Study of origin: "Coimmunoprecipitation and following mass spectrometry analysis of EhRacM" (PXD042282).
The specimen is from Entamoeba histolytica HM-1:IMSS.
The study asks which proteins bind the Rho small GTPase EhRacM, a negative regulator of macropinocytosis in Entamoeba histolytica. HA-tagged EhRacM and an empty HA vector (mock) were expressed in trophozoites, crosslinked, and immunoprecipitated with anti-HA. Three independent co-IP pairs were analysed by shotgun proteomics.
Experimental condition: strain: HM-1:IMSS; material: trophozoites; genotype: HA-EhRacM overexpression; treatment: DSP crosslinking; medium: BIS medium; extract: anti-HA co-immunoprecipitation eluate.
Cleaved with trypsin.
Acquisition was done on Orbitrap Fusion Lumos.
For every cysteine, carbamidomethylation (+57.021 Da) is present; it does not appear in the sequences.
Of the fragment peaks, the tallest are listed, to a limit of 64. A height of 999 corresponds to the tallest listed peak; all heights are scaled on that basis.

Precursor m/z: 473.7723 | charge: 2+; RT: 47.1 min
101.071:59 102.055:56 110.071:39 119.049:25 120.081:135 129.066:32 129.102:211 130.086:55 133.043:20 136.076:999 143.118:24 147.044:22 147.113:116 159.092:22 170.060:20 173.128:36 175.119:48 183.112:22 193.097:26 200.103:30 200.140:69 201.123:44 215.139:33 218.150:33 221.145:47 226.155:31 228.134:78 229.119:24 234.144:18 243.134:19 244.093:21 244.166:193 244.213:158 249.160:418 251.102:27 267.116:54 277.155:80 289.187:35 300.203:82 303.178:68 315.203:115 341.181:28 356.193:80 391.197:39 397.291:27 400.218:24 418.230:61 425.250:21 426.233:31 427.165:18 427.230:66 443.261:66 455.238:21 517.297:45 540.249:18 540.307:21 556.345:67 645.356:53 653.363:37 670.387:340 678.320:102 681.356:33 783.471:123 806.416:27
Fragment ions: imm. Q 101.071; y1-H2O 129.102; y1-NH3 130.086; imm. Y 136.076; y1 147.113; internal QA 200.103; internal LN-CO 200.140; y2-H2O 226.155; internal LN 228.134; y2 244.166; a2 249.160; b2 277.155; y3 315.203; internal NIQ 356.193; b3 391.197; y4-H2O 425.250; y4-NH3 426.233; internal NIQA 427.230; y4 443.261; y5 556.345; y6-NH3 653.363; y6 670.387; y7 783.471
Top hit: YLNIQAPK, 0.99
Formula: C44H71N11O12
Monoisotopic mass: 945.5284 Da
Error: +1.8 ppm
Share of listed intensity explained: 67%
Bond coverage: 7 of 7
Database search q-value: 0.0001
Protein's organism: Entamoeba histolytica
Measured neutral mass: 945.530 Da
Order not fixed by the main ion series: none